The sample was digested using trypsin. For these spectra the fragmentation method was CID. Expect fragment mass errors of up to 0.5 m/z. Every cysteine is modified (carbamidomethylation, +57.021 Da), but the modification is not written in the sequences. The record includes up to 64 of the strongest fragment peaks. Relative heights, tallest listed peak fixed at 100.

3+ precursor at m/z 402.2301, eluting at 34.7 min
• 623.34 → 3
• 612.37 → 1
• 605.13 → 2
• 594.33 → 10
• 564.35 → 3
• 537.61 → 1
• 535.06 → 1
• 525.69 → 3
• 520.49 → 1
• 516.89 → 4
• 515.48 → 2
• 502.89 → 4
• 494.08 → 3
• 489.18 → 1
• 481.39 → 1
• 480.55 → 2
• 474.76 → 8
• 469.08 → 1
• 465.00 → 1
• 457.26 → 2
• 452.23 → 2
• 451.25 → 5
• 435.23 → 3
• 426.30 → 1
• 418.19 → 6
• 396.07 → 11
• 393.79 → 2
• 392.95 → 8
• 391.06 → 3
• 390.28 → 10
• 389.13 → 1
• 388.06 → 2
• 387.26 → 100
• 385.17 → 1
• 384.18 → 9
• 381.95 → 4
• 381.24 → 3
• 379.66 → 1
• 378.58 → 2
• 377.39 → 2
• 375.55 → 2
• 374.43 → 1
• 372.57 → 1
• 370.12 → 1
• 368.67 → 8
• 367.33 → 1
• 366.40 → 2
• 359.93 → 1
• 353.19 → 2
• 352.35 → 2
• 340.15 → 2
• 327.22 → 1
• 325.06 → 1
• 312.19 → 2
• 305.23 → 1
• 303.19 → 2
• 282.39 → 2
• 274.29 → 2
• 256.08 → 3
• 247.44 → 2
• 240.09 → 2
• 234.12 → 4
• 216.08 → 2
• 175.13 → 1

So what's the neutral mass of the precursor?
1203.668 Da, which is the difference m/z − 1.00728 multiplied by 3.

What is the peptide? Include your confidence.
ELK(+8.01)DEISNLK(+8.01) (secure, 98%)

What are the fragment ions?
312.19 b5++, 368.67 b6++, 396.07 p-H2O+++, 494.08 b4+, 525.69 b9++, 623.34 b5+

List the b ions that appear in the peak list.
b4, b5, b6 and b9.

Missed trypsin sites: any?
No site was missed.